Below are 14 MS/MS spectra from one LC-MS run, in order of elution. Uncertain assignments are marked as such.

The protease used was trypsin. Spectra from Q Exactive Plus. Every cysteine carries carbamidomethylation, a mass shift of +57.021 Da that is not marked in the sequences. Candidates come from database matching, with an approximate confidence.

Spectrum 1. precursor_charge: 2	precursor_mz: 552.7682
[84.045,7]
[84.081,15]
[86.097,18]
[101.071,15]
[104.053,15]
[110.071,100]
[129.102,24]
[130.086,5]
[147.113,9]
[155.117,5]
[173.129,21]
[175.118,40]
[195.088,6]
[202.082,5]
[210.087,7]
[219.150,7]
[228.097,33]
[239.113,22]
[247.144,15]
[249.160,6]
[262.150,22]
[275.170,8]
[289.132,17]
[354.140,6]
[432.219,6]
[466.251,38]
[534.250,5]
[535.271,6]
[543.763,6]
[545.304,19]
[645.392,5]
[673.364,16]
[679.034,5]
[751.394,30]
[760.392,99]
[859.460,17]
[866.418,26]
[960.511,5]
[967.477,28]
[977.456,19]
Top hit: HTDWVPHGR
Match probability: 98%
Precursor mass error: -3.8 ppm
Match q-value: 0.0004
Assignments: 110.071 immonium H, 175.118 y1, 239.113 b2, 354.140 b3, 466.251 y4, 543.763 parent-H2O^2+, 751.394 y6, 866.418 y7, 967.477 y8

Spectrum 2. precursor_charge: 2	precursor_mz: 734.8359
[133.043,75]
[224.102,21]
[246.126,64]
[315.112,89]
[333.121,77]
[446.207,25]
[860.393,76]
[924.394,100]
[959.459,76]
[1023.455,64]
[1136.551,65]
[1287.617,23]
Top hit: ATCLVDEEEM[+15.9949]KK
Match probability: 90%
Precursor mass error: -0.9 ppm
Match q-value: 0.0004
Assignments: 133.043 immonium C(cam), 315.112 b3-H2O, 333.121 b3, 446.207 b4, 860.393 y7-CH4SO, 924.394 y7, 959.459 y8-CH4SO, 1023.455 y8, 1136.551 y9

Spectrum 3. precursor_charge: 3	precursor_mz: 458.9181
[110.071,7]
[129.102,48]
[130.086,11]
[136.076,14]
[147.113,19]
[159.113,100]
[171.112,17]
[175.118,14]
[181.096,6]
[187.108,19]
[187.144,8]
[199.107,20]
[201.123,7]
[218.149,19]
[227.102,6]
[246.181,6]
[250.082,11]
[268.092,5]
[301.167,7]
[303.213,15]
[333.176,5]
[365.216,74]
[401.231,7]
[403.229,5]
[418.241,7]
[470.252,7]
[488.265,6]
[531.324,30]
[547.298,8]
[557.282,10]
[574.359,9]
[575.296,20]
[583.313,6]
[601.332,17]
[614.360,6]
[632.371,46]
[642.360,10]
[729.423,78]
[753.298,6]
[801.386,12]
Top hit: RLMSSPELKDAK
Match probability: 99%
Precursor mass error: -0.9 ppm
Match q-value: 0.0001
Assignments: 129.102 y1-H2O, 130.086 y1-NH3, 147.113 y1, 201.123 b3^2+, 218.149 y2, 333.176 y3, 401.231 b3, 470.252 b4-H2O, 488.265 b4, 547.298 a5, 557.282 b5-H2O, 574.359 y5, 575.296 b5, 801.386 b7

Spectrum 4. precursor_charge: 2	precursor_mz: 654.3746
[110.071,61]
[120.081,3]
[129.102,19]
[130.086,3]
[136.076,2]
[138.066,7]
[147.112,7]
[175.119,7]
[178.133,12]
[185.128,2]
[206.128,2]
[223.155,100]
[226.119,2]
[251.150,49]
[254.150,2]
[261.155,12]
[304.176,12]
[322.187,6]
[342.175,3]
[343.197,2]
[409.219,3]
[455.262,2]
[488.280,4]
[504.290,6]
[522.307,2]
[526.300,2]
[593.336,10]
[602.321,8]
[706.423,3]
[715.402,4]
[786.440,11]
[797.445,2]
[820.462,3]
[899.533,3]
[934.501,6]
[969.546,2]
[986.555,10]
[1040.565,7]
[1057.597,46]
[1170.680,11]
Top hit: HIASIALNNLNK
Match probability: 99%
Precursor mass error: -0.8 ppm
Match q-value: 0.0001
Species: Plasmodium berghei
Assignments: 110.071 immonium H, 129.102 y1-H2O, 130.086 y1-NH3, 147.112 y1, 185.128 int(IA), 223.155 a2, 251.150 b2, 261.155 y2, 304.176 b3-H2O, 322.187 b3, 342.175 int(LNN), 343.197 int(ASIA), 409.219 b4, 455.262 int(LNNL), 488.280 y4, 504.290 b5-H2O, 522.307 b5, 593.336 b6, 602.321 y5, 706.423 b7, 715.402 y6, 786.440 y7, 820.462 b8, 899.533 y8, 934.501 b9, 969.546 y9-NH3, 986.555 y9, 1040.565 y10-NH3, 1057.597 y10, 1170.680 y11

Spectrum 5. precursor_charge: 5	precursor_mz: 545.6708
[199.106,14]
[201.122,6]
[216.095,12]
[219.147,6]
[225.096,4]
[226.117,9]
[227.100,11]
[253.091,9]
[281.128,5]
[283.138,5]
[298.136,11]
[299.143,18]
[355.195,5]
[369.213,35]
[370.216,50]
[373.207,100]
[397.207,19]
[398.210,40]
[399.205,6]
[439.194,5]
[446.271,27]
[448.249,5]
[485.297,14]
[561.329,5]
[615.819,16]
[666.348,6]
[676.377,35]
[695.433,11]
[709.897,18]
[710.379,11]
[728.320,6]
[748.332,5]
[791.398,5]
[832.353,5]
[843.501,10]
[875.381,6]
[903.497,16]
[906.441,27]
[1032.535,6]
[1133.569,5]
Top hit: HDSVHGKFPCEVTPTEGGIMVGNKK
Match probability: 90%
Precursor mass error: +0.6 ppm
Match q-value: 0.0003
Species: Plasmodium berghei
Assignments: 225.096 a2, 253.091 b2, 439.194 b4, 446.271 y4, 615.819 y12^2+, 666.348 y13^2+, 676.377 y6, 903.497 y9, 1032.535 y10, 1133.569 y11

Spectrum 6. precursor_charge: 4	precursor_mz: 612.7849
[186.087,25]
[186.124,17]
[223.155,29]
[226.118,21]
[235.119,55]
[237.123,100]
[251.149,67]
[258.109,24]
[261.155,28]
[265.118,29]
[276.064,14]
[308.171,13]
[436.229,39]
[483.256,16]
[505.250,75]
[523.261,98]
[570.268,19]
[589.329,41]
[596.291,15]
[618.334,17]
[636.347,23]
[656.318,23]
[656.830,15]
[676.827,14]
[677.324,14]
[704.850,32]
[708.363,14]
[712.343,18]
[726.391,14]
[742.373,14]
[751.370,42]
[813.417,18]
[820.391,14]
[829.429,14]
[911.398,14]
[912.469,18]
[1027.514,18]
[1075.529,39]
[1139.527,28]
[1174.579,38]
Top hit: HLGQSLDCNANVYM[+15.9949]RPWENK
Match probability: 99%
Precursor mass error: -0.2 ppm
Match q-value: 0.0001
Assignments: 186.087 int(GQ), 223.155 a2, 251.149 b2, 261.155 y2, 276.064 int(DC), 308.171 b3, 436.229 b4, 505.250 b5-H2O, 523.261 b5, 570.268 y8^2+, 618.334 b6-H2O, 636.347 b6, 676.827 y10^2+, 677.324 y10^2+ isotope, 712.343 y11^2+, 751.370 b7, 829.429 y6, 911.398 b8, 912.469 y7-CH4SO, 1075.529 y8-CH4SO, 1139.527 y8

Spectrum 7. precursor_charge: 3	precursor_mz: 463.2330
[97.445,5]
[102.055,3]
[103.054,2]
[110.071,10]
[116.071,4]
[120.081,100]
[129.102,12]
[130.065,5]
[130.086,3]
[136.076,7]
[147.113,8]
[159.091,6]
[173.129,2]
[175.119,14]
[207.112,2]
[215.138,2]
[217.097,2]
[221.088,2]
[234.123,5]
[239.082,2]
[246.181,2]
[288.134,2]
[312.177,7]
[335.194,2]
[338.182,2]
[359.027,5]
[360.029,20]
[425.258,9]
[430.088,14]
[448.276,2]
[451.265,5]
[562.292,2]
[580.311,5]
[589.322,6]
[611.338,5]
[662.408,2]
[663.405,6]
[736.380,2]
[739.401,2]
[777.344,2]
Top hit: KNDGSFGAWLHR
Match probability: 90%
Precursor mass error: -1.5 ppm
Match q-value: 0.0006
Assignments: 110.071 immonium H, 120.081 immonium F, 159.091 immonium W, 175.119 y1, 312.177 y2, 425.258 y3, 611.338 y4, 739.401 y6, 777.344 b8

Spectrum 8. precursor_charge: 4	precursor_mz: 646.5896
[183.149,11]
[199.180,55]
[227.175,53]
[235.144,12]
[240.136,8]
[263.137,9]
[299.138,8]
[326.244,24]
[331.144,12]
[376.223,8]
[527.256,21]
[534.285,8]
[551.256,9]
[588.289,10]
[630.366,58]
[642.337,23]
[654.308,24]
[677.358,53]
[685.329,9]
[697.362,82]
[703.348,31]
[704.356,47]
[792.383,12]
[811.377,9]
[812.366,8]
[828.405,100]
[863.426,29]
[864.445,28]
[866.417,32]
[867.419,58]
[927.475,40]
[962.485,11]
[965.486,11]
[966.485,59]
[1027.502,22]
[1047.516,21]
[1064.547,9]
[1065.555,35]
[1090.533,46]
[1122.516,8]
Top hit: KVIMSAPPKDDTPIYVMGINHEK
Match probability: 90%
Precursor mass error: +2.2 ppm
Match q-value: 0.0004
Species: Plasmodium berghei
Assignments: 376.223 int(IYV), 527.256 y4, 630.366 b6, 642.337 b12^2+, 654.308 int(PPKDDT), 697.362 y6, 811.377 y7-NH3, 828.405 y7, 927.475 y8, 1047.516 y19-H2O^2+, 1090.533 y9

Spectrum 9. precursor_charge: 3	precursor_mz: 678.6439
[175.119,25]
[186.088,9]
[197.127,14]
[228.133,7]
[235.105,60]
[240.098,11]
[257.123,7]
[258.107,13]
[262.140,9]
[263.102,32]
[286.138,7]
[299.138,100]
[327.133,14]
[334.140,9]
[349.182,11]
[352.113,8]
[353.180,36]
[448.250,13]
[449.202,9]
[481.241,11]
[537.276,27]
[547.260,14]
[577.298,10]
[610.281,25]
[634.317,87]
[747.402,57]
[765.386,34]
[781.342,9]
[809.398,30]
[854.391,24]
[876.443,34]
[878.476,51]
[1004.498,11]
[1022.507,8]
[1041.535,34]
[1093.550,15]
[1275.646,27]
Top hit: YYAGGCSPHYILDTNFR
Match probability: 90%
Precursor mass error: -0.1 ppm
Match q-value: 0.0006
Assignments: 175.119 y1, 186.088 int(AGG), 299.138 a2, 327.133 b2, 537.276 y4, 765.386 y6, 854.391 y15^2+, 878.476 y7, 1041.535 y8, 1275.646 y10

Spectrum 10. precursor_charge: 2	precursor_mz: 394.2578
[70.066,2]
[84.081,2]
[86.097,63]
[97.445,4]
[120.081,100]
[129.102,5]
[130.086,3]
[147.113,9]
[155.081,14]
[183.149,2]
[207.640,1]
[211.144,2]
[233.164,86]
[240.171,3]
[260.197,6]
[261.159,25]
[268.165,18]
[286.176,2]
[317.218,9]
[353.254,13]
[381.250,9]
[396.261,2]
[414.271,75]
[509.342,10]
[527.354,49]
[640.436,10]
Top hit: FIIPGIK
Match probability: 99%
Precursor mass error: +0.9 ppm
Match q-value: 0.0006
Assignments: 70.066 immonium P, 84.081 immonium K-NH3, 86.097 immonium L/I, 120.081 immonium F, 129.102 y1-H2O, 130.086 y1-NH3, 147.113 y1, 155.081 int(PG), 183.149 int(IP-CO), 207.640 y4^2+, 211.144 int(IP), 233.164 a2, 260.197 y2, 261.159 b2, 268.165 int(IPG), 317.218 y3, 381.250 int(IIPG), 396.261 y4-H2O, 414.271 y4, 527.354 y5, 640.436 y6

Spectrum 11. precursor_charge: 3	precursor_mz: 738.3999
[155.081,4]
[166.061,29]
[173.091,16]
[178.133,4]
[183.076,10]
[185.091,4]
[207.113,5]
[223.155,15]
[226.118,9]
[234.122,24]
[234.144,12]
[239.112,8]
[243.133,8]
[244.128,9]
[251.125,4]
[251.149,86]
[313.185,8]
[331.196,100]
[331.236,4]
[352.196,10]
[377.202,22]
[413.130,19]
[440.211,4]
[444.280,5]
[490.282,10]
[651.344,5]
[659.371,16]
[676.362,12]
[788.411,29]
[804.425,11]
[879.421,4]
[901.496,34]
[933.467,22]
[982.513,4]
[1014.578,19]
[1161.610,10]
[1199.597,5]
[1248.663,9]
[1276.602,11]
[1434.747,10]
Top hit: IHTALDKADSFLLENTLPSK
Match probability: 99%
Precursor mass error: +1.8 ppm
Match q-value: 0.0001
Assignments: 155.081 int(TA-H2O), 173.091 int(TA), 185.091 int(PS), 223.155 a2, 234.144 y2, 239.112 int(HT), 243.133 int(LE), 244.128 int(DK), 251.149 b2, 313.185 y3-H2O, 331.196 y3, 352.196 b3, 444.280 y4, 651.344 b6, 659.371 y6, 788.411 y7, 901.496 y8, 1014.578 y9, 1199.597 b11, 1434.747 y13
Probably co-isolated: EADDLEQWITEK, charge 2, m/z 738.85; its peaks: 377.202 y3, 490.282 y4, 676.362 y5, 804.425 y6, 933.467 y7, 1276.602 y10

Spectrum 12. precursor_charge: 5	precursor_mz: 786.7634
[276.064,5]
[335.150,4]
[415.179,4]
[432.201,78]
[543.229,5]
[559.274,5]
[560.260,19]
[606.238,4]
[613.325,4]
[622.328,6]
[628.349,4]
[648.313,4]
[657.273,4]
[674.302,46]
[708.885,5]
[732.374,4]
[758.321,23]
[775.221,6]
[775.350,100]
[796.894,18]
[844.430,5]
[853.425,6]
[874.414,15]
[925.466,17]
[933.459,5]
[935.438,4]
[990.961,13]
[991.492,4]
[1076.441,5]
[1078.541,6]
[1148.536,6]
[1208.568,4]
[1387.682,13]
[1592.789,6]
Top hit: HTYLLRPSQFYGELCDLSDKEVEDCVTNQPCR
Match probability: 90%
Precursor mass error: -0.3 ppm
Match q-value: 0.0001
Assignments: 276.064 int(CD), 335.150 y2, 415.179 y3-NH3, 432.201 y3, 543.229 y4-NH3, 560.260 y4, 613.325 b10-H2O^2+, 622.328 b10^2+, 628.349 b5, 657.273 y5-NH3, 674.302 y5, 732.374 b12^2+, 758.321 y6-NH3, 775.350 y6, 796.894 b13^2+, 844.430 b14-H2O^2+, 853.425 b14^2+, 874.414 y7, 933.459 b15^2+, 990.961 b16^2+, 1148.536 b19^2+, 1592.789 b13

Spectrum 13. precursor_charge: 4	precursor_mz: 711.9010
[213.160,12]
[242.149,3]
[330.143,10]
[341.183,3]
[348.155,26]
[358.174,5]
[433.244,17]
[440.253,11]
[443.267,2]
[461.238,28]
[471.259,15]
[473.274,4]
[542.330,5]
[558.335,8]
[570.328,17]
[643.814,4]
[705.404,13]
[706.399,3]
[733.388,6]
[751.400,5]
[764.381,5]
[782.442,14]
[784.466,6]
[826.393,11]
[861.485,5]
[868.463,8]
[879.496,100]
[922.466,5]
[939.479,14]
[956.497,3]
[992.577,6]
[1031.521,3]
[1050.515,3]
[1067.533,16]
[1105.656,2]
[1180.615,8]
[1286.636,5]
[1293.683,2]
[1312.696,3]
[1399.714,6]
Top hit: VIPSYIPDKLEENIQLIPPYLVYK
Match probability: 60%
Assignments: 213.160 b2, 330.143 int(PSY-H2O), 341.183 int(PDK), 348.155 int(PSY), 358.174 int(PPY), 440.253 y7^2+, 461.238 int(IPSY), 471.259 int(IPPY), 473.274 int(PYLV), 570.328 int(PPYLV), 733.388 int(PPYLVY), 782.442 y6, 879.496 y7, 992.577 y8, 1105.656 y9

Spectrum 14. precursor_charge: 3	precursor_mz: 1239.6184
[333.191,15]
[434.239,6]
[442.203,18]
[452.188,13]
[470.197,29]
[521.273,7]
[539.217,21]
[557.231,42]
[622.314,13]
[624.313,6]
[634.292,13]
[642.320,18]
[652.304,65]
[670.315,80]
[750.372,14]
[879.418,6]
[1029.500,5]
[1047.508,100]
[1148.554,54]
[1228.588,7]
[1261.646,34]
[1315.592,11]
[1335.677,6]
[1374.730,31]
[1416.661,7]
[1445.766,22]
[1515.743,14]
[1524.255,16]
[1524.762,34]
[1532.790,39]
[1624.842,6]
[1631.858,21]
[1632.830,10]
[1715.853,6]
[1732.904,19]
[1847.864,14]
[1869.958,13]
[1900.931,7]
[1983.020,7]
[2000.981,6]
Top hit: GSTSHSLPYESSISTALEHTVSALLTPAEQTSTWK
Match probability: 99%
Precursor mass error: +3.1 ppm
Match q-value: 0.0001
Assignments: 333.191 y2, 434.239 y3, 442.203 a5, 452.188 b5-H2O, 470.197 b5, 521.273 y4, 539.217 b6-H2O, 557.231 b6, 622.314 y5, 642.320 a7, 652.304 b7-H2O, 670.315 b7, 750.372 y6, 879.418 y7, 1029.500 y9-H2O, 1047.508 y9, 1148.554 y10, 1228.588 b24^2+, 1261.646 y11, 1335.677 b26^2+, 1374.730 y12, 1445.766 y13, 1515.743 y14-NH3, 1524.255 y28^2+, 1524.762 y28^2+ isotope, 1532.790 y14, 1631.858 y15, 1715.853 y16-NH3, 1732.904 y16, 1847.864 b18, 1869.958 y17